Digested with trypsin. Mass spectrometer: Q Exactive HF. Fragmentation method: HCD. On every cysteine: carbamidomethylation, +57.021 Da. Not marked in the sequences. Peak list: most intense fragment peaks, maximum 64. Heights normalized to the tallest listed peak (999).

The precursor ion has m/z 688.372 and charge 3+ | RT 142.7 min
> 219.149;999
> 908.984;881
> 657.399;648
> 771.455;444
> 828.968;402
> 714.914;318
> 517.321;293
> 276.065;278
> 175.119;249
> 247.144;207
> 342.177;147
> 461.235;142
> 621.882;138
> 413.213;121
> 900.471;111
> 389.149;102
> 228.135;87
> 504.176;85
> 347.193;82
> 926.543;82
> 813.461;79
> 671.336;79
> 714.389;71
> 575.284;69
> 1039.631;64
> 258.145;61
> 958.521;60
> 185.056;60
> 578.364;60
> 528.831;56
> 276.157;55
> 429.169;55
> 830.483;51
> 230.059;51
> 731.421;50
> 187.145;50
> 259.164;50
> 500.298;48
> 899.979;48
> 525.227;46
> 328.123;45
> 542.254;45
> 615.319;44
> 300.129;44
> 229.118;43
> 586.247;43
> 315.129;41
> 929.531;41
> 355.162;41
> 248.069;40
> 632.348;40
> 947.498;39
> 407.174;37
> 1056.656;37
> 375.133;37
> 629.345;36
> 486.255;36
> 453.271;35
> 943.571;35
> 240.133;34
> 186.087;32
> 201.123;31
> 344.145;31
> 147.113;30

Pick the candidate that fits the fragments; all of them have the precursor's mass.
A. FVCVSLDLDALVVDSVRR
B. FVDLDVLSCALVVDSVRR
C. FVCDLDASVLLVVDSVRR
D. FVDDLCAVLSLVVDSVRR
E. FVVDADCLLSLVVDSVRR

C, namely FVCDLDASVLLVVDSVRR.

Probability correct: 99%
Peak labels: 175.119: y1; 517.321: y4; 259.164: y4 2+; 632.348: y5; 731.421: y6; 830.483: y7; 943.571: y8; 1056.656: y9; 528.831: y9 2+; 578.364: y10 2+; 621.882: y11 2+; 657.399: y12 2+; 714.914: y13 2+; 771.455: y14 2+; 828.968: y15 2+; 908.984: y16 2+; 958.521: y17 2+; 247.144: b2; 407.174: b3; 500.298: y4-NH3; 615.319: y5-NH3; 714.389: y6-NH3; 813.461: y7-NH3; 926.543: y8-NH3; 1039.631: y9-NH3; 899.979: y16-H2O 2+; 900.471: y16-NH3 2+; 219.149: a2; 201.123: internal DL-CO; 229.118: internal DL; 240.133: internal ASV-H2O; 248.069: internal CD-CO; 258.145: internal ASV; 276.065: internal CD; 344.145: internal DLD; 375.133: internal VCD; 389.149: internal CDL; 504.176: internal CDLD